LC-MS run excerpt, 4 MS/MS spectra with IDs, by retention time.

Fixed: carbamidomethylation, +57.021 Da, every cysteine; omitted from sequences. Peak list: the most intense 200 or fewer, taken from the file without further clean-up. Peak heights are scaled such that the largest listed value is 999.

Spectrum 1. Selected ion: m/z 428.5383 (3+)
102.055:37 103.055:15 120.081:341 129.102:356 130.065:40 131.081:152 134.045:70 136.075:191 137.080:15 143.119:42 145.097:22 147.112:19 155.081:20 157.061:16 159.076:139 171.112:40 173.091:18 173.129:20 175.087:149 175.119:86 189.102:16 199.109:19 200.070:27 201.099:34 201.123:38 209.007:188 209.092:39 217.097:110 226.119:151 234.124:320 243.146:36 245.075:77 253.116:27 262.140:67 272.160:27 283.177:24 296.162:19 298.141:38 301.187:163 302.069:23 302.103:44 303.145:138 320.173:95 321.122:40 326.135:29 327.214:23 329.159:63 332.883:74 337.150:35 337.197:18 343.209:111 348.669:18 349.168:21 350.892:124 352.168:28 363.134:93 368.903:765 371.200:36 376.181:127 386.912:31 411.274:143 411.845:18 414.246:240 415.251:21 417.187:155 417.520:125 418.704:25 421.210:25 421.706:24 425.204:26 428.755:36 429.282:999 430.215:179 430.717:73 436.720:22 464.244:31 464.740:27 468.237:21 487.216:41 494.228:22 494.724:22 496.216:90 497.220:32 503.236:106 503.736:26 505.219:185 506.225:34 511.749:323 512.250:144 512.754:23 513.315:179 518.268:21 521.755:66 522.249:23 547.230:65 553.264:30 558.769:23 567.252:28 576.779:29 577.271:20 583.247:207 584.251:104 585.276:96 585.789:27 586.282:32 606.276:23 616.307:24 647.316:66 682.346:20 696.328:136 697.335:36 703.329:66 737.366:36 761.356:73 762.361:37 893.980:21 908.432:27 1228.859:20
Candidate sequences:
  NFYRPTENKD | 99%
Formula: C56H82N16O19 | Intensity explained: 27%
Identified fragments:
y_1+ +D 134.045
y_2+ +K 262.140
y_3+ +N 376.181
y_4+ +E 505.219
y_4++ 253.116
y_5+ +T 606.276
y_6+ +P 703.329
y_6++ 352.168
y_7++ +R 430.215
y_8++ +Y 511.749
y_9++ +F 585.276
b_7+ 908.432
y_4-H2O+ 487.216
y_7-H2O++ 421.210
y_7-NH3++ 421.706
y_8-NH3++ 503.236
y_9-NH3++ 576.779
a_2+ 234.124
imm. E 102.055
imm. F 120.081
imm. Y 136.075
imm. Y 13C 137.080
y_7++ 13C 430.717
y_8-NH3++ 13C 503.736
y_4+ 13C 506.225
y_8++ 13C 512.250
y_8++ 13C2 512.754

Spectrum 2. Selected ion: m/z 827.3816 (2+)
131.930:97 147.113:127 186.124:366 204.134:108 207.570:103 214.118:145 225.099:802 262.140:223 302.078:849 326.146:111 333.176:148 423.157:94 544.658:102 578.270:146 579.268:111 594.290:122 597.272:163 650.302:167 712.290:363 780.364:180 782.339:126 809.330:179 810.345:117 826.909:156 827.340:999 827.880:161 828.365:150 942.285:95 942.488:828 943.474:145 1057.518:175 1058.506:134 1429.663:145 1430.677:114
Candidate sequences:
  SHTDGVDPVGTCVGPR | 90%
Formula: C67H108N22O25S | Intensity explained: 37%
Identified fragments:
y_9+ 942.488
y_10+ +D 1057.518
y_14+ 1429.663
b_2+ +SH 225.099
b_3+ +T 326.146
b_6+ +DGV 597.272
b_7+ +D 712.290
b_8+ +P 809.330
b_4-H2O+ 423.157
y_14+ 13C 1430.677

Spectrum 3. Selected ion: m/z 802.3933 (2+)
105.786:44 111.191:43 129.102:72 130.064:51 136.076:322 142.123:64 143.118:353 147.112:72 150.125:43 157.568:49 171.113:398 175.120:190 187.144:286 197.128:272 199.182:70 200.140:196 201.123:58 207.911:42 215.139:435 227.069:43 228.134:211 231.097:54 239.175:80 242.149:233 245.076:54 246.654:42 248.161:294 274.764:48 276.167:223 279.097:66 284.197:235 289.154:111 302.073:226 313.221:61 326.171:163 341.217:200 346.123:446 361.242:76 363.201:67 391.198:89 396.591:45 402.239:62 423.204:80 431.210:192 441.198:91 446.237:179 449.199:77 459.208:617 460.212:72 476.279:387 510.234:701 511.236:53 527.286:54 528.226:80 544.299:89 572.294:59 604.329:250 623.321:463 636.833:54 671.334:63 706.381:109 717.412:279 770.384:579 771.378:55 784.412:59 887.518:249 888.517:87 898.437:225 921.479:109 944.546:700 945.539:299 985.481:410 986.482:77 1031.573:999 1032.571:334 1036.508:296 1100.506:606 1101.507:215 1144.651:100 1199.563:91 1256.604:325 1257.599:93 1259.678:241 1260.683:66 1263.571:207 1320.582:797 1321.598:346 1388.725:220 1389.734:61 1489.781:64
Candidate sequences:
  GLIGYDSQFLSM(+15.99)TR | 99%
Formula: C70H110N18O23S | Intensity explained: 39%
Identified fragments:
y_1+ +R 175.120
y_2+ +T 276.167
y_3+ +M(+15.99) 423.204
y_4+ +S 510.234
y_5+ +L 623.321
y_6+ +F 770.384
y_7+ +Q 898.437
y_8+ +S 985.481
y_9+ +D 1100.506
y_10+ +Y 1263.571
y_11+ +G 1320.582
b_2+ +GL 171.113
b_3+ +I 284.197
b_4+ +G 341.217
y_4-CH4SO+ 446.237
y_8-CH4SO+ 921.479
y_9-CH4SO+ 1036.508
y_10-CH4SO+ 1199.563
a_2+ 143.118
a_4+ 313.221
imm. Y 136.076
y_4+ 13C 511.236
y_8+ 13C 986.482
y_9+ 13C 1101.507
Likely interfering peptide: ITEDLSGGILQDITK, 2+, precursor 801.93. Ions: y_1+ 147.112, b_2+ 215.139, y_2+ 248.161, y_3+ 361.242, b_4+ 459.208, b_5+ 572.294, y_5+ 604.329, y_6+ 717.412, y_8+ 887.518, y_9+ 944.546, y_10+ 1031.573, y_11+ 1144.651, y_12+ 1259.678, y_13+ 1388.725, y_14+ 1489.781

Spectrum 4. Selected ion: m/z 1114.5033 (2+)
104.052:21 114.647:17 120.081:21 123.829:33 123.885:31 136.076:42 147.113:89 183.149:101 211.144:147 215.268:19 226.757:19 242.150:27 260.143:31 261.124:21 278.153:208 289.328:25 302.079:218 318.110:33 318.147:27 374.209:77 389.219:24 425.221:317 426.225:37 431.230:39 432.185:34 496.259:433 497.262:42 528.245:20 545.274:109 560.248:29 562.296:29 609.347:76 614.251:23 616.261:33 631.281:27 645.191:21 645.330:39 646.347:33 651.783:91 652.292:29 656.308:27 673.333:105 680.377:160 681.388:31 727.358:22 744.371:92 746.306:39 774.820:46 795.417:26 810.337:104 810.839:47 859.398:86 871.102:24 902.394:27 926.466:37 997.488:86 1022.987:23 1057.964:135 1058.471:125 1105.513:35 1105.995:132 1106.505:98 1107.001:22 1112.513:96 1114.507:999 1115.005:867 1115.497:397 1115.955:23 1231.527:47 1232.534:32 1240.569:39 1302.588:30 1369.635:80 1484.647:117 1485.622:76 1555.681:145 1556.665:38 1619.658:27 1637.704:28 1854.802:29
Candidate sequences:
  LPYGNQADEQDAMDAIAFMK | 99%
Formula: C96H146N24O33S2 | Intensity explained: 80%
Identified fragments:
y_1+ +K 147.113
y_2+ +M 278.153
y_3+ +F 425.221
y_4+ +A 496.259
y_5+ +I 609.347
y_6+ +A 680.377
y_7+ +D 795.417
y_9+ +AM 997.488
y_10+ +D 1112.513
y_11+ +Q 1240.569
y_13+ +DE 1484.647
y_14+ +A 1555.681
y_17+ +GNQ 1854.802
y_19++ +PY 1057.964
b_2+ +LP 211.144
b_3+ +Y 374.209
b_4+ +G 431.230
b_5+ +N 545.274
b_6+ +Q 673.333
b_7+ +A 744.371
b_8+ +D 859.398
b_11+ +EQD 1231.527
b_15+ 1619.658
y_2-H2O+ 260.143
y_2-NH3+ 261.124
b_5-NH3+ 528.245
b_6-NH3+ 656.308
a_2+ 183.149
precursor-H2O++ 1105.513
precursor-NH3++ 1105.995
precursor++ 1114.507
internal-PYG 318.147
internal-PYGNQ 560.248
internal-PYGNQA 631.281
imm. M 104.052
imm. F 120.081
imm. Y 136.076
y_3+ 13C 426.225
y_4+ 13C 497.262
y_19++ 13C 1058.471
precursor-NH3++ 13C 1106.505
precursor-NH3++ 13C2 1107.001
precursor++ 13C 1115.005
precursor++ 13C2 1115.497
b_11+ 13C 1232.534

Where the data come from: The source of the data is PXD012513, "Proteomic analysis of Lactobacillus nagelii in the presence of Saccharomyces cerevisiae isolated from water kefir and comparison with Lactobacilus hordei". Digestion: trypsin. Instrument: Q Exactive HF; fragmentation: HCD.